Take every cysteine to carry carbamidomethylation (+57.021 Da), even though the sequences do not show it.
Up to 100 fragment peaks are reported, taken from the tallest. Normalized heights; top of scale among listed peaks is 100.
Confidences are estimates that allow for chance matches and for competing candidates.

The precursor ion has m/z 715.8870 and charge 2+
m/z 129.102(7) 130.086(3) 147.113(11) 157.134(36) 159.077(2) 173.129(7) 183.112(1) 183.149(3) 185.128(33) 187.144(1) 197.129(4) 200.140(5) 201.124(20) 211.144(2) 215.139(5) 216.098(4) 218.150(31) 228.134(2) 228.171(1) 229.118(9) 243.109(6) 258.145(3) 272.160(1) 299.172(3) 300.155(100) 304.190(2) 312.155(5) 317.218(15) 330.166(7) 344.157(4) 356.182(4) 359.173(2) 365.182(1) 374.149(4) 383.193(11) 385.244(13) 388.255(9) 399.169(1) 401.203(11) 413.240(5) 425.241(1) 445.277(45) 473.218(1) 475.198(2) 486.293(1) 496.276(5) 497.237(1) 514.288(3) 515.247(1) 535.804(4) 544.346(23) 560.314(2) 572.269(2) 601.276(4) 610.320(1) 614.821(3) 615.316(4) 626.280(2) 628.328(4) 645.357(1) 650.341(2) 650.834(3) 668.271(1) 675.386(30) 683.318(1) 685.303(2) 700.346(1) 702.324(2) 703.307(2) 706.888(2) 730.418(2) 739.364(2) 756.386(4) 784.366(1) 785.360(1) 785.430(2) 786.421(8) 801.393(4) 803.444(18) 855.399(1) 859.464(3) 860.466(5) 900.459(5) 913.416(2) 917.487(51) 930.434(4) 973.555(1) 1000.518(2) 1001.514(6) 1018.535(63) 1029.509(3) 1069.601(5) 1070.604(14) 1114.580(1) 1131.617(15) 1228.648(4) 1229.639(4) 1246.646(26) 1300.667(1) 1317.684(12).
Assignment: IADLTNQMVGAVAK [very high]
Modifications: none | Precursor error: -0.3 ppm | Bonds covered: 13 of 13 | Protein's organism: Synechocystis sp. | Measured neutral mass: 1429.759 Da | Residues whose order the peaks leave open: none
What each peak is:
y1 147.113
y2 218.150
y3 317.218
y4 388.255
y5 445.277
y6 544.346
y7 675.386
y8 803.444
y9 917.487
y10 1018.535
y11 1131.617
y12 1246.646
y13 1317.684
b2 185.128
b3 300.155
b4 413.240
b5 514.288
b6 628.328
b7 756.386
y1-H2O 129.102
y1-NH3 130.086
y2-H2O 200.140
y2-NH3 201.124
y8-NH3 786.421
y9-NH3 900.459
y10-H2O 1000.518
y10-NH3 1001.514
y12-H2O^2+ 614.821
y12-NH3^2+ 615.316
y13-NH3 1300.667
y13-H2O^2+ 650.341
y13-NH3^2+ 650.834
b5-H2O 496.276
b6-H2O 610.320
b7-NH3 739.364
a2 157.134
a3 272.160
a4 385.244
a5 486.293
prec-H2O^2+ 706.888
internal LT-CO 187.144
internal LT-H2O 197.129
internal LT 215.139
internal TN 216.098
internal VGA 228.134
internal DL 229.118
internal NQ 243.109
internal GAVA 299.172
internal DLT-H2O 312.155
internal DLT 330.166
internal TNQ 344.157
internal QMV 359.173
internal NQM 374.149
internal ADLT 401.203
internal NQMV 473.218
internal TNQM 475.198
Likely co-fragmented peptide: SLGTPIEAVAQSVR (2+), giving b3 258.145, y5 560.314, y7 730.418, y8 859.464, y10 1069.601

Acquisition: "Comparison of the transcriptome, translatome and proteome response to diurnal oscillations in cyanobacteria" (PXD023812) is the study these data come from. The specimen is from Synechocystis sp. PCC 6803 substr. GT-I. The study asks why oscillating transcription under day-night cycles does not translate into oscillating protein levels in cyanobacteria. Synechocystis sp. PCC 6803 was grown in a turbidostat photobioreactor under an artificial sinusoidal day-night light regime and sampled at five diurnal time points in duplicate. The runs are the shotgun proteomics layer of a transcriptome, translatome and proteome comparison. Conditions of this sample: strain: PCC 6803 substrain GT-I; material: cells; medium: BG-11; setting: turbidostat photobioreactor, artificial day-night light regime, 7% CO2. Proteins were subjected to digestion with trypsin. Mass spectrometer Q Exactive HF, fragmentation HCD.